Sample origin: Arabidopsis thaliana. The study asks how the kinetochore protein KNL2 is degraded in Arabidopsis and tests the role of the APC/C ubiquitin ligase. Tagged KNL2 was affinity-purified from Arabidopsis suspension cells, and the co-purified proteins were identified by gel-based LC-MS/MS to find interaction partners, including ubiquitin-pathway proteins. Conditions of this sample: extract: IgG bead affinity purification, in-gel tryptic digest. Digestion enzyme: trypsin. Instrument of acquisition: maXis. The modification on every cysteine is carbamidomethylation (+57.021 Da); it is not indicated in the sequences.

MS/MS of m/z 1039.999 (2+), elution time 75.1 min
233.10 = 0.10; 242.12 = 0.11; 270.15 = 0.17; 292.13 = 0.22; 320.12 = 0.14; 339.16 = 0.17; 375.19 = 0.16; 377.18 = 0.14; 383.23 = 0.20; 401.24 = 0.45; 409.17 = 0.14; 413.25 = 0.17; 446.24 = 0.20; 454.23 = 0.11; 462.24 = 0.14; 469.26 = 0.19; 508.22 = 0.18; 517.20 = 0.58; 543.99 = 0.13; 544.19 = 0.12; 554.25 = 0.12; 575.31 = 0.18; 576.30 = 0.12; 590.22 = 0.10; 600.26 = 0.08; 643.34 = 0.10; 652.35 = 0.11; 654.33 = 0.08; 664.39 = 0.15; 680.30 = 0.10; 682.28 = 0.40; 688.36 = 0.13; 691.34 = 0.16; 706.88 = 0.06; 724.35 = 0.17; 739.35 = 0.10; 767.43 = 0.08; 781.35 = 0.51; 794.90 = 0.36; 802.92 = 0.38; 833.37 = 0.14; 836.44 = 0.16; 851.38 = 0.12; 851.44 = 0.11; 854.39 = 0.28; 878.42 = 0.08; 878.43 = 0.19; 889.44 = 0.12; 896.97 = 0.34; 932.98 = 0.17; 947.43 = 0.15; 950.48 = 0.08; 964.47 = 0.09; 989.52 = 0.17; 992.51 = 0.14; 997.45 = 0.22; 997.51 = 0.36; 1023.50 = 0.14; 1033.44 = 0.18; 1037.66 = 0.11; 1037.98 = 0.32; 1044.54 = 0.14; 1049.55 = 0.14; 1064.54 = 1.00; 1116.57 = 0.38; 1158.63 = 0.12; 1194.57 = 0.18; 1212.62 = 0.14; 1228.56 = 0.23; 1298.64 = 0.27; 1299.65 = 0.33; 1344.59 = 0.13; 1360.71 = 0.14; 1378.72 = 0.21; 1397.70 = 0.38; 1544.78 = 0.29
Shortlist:
* [Acetyl]-NYSQFVSFPIYTWQEK - low, 40%
Measured neutral mass: 2077.983 Da
Matched peaks: y5 691.34 | y6 854.39 | y8 1064.54 | y10 1298.64 | y11 1397.70 | y12 1544.78 | b2 320.12 | b5 682.28 | b6 781.35 | y9-NH3 1194.57 | b4-H2O 517.20 | b8-H2O 997.45 | a2 292.13 | y10 13C 1299.65